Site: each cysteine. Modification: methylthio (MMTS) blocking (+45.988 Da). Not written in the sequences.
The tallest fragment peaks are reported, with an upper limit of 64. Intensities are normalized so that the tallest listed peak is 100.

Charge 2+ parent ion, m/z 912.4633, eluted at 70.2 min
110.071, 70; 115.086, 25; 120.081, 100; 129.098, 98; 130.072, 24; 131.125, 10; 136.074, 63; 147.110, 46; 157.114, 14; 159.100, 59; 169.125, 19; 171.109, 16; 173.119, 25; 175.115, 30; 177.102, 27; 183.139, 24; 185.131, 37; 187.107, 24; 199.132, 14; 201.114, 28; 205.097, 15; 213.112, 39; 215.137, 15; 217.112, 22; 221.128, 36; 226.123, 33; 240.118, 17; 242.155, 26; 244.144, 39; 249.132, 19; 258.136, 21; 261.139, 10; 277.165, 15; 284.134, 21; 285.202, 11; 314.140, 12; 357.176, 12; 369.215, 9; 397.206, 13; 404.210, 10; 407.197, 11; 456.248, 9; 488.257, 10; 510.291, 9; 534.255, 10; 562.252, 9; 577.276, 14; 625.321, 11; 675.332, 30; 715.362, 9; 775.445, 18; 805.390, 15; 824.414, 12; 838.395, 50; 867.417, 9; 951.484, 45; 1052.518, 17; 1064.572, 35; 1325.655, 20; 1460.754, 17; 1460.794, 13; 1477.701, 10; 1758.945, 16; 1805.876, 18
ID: TFDPEGLIIYGDVQEK
Posterior probability: 90%
Formula: C83H126N18O28 | Theoretical neutral mass: 1822.8989 Da | Precursor mass error: +7.2 ppm | Share of listed intensity explained: 30% | Backbone bonds with an ion: 7 of 15 | Observed mass: 1822.912 Da
Peak assignments: imm. F 120.081; imm. Y 136.074; y1 147.110; a2 221.128; internal VQE 357.176; internal PEGL 397.206; y3 404.210; internal PEGLI 510.291; y6 675.332; y7 838.395; y8 951.484; y9 1064.572; y13 1460.754

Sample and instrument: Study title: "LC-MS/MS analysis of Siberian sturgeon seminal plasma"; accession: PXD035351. Sample organism: Acipenser baerii. The sample: material: seminal plasma; treatment: LH-RH injection. Digestion: trypsin. Instrument: Orbitrap Exploris 480.